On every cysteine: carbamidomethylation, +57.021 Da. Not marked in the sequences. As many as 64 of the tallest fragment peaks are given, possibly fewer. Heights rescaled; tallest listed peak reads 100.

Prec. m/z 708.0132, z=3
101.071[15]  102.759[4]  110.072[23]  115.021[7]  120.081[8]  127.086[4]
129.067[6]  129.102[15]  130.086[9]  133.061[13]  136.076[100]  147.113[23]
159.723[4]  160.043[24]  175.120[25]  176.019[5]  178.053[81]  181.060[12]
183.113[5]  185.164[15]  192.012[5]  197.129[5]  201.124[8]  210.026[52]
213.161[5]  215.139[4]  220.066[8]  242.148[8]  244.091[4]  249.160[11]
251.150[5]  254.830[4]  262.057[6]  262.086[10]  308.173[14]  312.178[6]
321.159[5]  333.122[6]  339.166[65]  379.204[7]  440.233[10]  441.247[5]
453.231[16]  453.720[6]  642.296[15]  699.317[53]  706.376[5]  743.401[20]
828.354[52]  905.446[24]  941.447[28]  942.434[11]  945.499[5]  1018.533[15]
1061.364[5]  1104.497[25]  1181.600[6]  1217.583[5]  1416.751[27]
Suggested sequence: IGHASGPVADLYLEGSDQHR
Posterior probability: 99%
Modifications: none | Chemical formula: C91H140N28O31 | Monoisotopic mass: 2121.0239 Da | Precursor mass error: -2.9 ppm | Backbone bonds with an ion: 11 of 19 | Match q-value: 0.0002
Peak labels:
101.071[15] [Imm-Q]  102.759[4] [?]  110.072[23] [Imm-H]  115.021[7] [?]  120.081[8] [?]  127.086[4] [?]
129.067[6] [?]  129.102[15] [?]  130.086[9] [?]  133.061[13] [?]  136.076[100] [Imm-Y]  147.113[23] [?]
159.723[4] [?]  160.043[24] [?]  175.120[25] [y1]  176.019[5] [?]  178.053[81] [?]  181.060[12] [?]
183.113[5] [?]  185.164[15] [?]  192.012[5] [?]  197.129[5] [internal PV]  201.124[8] [?]  210.026[52] [?]
213.161[5] [?]  215.139[4] [?]  220.066[8] [?]  242.148[8] [?]  244.091[4] [internal DQ]  249.160[11] [?]
251.150[5] [?]  254.830[4] [?]  262.057[6] [?]  262.086[10] [?]  308.173[14] [b3]  312.178[6] [y2]
321.159[5] [?]  333.122[6] [?]  339.166[65] [?]  379.204[7] [b4]  440.233[10] [y3]  441.247[5] [?]
453.231[16] [b10^2]  453.720[6] [?]  642.296[15] [y5]  699.317[53] [y6]  706.376[5] [?]  743.401[20] [?]
828.354[52] [y7]  905.446[24] [b10]  941.447[28] [y8]  942.434[11] [?]  945.499[5] [?]  1018.533[15] [b11]
1061.364[5] [?]  1104.497[25] [y9]  1181.600[6] [b12]  1217.583[5] [y10]  1416.751[27] [?]

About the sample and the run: Proteolysis: trypsin. The peptides were measured on Orbitrap Fusion. Peaks come from MaxQuant's processed lists, in which most multiply charged fragments are given as 1+.